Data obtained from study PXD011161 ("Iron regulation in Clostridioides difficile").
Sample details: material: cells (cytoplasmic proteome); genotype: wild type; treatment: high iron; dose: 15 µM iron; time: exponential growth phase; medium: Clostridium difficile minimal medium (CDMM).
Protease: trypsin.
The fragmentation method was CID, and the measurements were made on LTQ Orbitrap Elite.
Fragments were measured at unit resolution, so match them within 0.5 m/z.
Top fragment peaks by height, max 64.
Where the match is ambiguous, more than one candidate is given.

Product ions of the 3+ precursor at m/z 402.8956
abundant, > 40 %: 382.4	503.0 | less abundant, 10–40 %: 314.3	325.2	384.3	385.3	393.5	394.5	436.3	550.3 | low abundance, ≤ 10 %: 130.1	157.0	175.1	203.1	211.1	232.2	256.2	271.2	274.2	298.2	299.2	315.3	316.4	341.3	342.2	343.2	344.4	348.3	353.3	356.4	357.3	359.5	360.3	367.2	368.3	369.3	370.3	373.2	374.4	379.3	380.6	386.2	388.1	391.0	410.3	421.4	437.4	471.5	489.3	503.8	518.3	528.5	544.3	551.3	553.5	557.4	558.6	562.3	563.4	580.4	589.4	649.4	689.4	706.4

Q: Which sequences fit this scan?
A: TTYVDVGPVKK (prob. 99%)

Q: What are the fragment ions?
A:
503.0  y9^2+
314.3  y6^2+
553.5  y10^2+
203.1  b2
175.1  a2
421.4  y8^2+
580.4  b5
471.5  y4

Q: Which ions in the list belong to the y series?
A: y4, y6, y8, y9 and y10.